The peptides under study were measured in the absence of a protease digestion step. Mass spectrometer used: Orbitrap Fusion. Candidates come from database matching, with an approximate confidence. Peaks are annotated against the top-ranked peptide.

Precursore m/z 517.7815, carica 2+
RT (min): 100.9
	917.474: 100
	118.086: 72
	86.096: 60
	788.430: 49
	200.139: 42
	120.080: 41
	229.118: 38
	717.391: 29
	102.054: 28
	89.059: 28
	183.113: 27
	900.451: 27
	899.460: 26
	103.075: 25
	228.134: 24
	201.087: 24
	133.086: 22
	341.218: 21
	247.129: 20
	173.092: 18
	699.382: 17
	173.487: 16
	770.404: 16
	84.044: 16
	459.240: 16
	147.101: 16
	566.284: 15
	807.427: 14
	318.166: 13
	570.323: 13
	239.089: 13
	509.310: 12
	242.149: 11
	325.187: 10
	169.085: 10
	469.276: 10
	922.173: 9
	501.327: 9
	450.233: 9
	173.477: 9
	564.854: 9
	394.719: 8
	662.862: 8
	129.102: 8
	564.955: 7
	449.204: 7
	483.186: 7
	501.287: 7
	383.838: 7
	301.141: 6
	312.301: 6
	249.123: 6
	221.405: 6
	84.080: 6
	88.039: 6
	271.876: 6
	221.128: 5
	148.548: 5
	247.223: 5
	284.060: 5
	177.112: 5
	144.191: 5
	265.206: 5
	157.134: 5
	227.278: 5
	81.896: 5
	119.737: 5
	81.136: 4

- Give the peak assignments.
  imm(E-H2O) 84.044, imm(L/I) 86.096, imm(E) 102.054, y(1) 118.086, imm(F) 120.080, AE-CO internal 173.092, a(2) 200.139, AE internal 201.087, TF-CO internal 221.128, b(2) 228.134, y(2)-H2O 229.118, LQ internal 242.149, y(2) 247.129, TF internal 249.123, y(3) 318.166, b(3) 341.218, TFAE internal 449.204, b(4) 469.276, y(5) 566.284, b(5) 570.323, b(6)-H2O 699.382, b(6) 717.391, b(7) 788.430, y(7) 807.427, b(8)-H2O 899.460, b(8)-NH3 900.451, b(8) 917.474

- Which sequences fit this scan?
  NLLQTFAEV
P(correct): 0.99
Alternative assignments: n/a